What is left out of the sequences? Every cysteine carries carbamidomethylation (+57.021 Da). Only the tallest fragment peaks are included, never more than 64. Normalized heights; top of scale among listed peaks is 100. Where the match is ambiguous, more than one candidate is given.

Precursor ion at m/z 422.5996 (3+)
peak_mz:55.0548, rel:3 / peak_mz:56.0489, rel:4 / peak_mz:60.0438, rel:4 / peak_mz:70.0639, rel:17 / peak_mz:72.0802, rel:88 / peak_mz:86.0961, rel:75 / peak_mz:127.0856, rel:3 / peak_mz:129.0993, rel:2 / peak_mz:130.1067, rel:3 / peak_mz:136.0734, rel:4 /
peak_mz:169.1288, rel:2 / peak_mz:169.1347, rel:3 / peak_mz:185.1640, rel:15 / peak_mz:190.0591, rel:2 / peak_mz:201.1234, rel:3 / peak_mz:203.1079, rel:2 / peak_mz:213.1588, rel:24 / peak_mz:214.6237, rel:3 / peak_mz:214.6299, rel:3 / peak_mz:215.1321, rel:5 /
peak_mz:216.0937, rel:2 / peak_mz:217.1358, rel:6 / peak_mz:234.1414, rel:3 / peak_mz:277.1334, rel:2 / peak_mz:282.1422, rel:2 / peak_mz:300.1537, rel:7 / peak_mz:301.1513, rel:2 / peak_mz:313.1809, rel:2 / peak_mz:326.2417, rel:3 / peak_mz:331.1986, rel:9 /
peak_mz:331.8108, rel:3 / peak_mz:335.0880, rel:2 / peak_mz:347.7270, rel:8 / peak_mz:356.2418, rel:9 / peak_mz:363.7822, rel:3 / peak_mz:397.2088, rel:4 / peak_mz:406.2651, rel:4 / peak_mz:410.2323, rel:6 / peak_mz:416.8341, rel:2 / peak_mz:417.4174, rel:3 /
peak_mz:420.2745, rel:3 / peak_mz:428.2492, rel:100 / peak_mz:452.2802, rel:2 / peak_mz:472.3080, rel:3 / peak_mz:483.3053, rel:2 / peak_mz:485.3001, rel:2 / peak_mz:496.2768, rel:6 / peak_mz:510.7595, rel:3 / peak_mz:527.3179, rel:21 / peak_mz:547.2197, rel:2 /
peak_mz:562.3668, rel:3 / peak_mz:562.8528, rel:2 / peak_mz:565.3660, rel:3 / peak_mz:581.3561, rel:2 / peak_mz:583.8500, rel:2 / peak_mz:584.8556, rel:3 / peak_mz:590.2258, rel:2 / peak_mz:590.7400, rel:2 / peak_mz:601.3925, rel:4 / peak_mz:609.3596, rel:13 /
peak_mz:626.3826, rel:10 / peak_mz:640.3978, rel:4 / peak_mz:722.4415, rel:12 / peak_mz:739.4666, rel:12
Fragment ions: 234.14 y2 | 331.20 y3 | 428.25 y4 | 214.63 y4 2+ | 527.32 y5 | 640.40 y6 | 583.85 y10 2+ | 213.16 b2 | 326.24 b3 | 626.38 b5 | 739.47 b6 | 313.18 y3-H2O | 410.23 y4-H2O | 609.36 b5-NH3 | 722.44 b6-NH3 | 185.16 a2 | 282.14 internal-PPS | 301.15 internal-EK[Carbamyl] | 60.04 Imm-S | 70.06 Imm-P | 72.08 Imm-V | 86.10 Imm-L/I
Assignment: VLIEK[Carbamyl]IVPPSK (high, 90%)
Mods: carbamylation on K5
Calculated mass: 1264.7755 Da
Error: +1.2 ppm
Explained intensity: 75%
Bonds covered: 8 of 10
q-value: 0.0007
From protein: Protein groES (L484_010016, W9QG08)
Measured neutral mass: 1264.777 Da
Order not shown by the fragments: E4-K5, S10-K11

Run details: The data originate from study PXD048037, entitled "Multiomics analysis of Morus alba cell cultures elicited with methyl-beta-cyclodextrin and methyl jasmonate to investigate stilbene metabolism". The sample material stems from Morus alba. Sample conditions: material: suspension culture cells; extract: total protein, phenol extraction, tryptic digest. Cleavage enzyme: trypsin. Acquired on 6550 iFunnel Q-TOF LC/MS with CID.